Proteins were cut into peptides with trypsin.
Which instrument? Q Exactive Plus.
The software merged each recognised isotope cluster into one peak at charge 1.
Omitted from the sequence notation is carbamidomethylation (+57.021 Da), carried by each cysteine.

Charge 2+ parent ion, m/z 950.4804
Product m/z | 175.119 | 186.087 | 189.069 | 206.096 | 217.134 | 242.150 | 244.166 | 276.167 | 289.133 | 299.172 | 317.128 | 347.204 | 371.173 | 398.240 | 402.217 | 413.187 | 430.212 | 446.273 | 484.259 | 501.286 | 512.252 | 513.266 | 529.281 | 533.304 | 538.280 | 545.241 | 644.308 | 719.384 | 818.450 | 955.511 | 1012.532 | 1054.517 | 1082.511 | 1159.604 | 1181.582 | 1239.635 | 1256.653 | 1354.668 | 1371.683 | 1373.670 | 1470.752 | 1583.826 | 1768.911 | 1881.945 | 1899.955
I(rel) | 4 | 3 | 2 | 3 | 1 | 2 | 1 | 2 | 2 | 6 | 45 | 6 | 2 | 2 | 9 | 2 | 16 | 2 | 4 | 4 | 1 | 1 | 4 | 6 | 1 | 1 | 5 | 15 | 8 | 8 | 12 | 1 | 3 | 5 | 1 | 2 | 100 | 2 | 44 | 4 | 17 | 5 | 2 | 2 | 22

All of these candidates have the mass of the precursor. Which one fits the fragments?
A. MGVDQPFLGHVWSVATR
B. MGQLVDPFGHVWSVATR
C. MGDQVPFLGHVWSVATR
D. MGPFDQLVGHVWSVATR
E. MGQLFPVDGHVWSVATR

MGQLVDPFGHVWSVATR (B).

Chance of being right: 0.99
Annotated peaks: 175.119 -> y1, 186.087 -> internal-GQ, 189.069 -> b2, 242.150 -> internal-QL, 276.167 -> y2, 289.133 -> a3, 299.172 -> internal-GQL, 317.128 -> b3, 347.204 -> y3, 398.240 -> internal-GQLV, 402.217 -> a4, 413.187 -> b4-NH3, 430.212 -> b4, 446.273 -> y4, 501.286 -> a5, 512.252 -> b5-NH3, 529.281 -> b5, 533.304 -> y5, 538.280 -> internal-PFGHV, 644.308 -> b6, 719.384 -> y6, 818.450 -> y7, 955.511 -> y8, 1012.532 -> y9, 1054.517 -> a10, 1082.511 -> b10, 1159.604 -> y10, 1181.582 -> b11, 1239.635 -> y11-NH3, 1256.653 -> y11, 1371.683 -> y12, 1470.752 -> y13, 1583.826 -> y14, 1768.911 -> y16, 1899.955 -> parent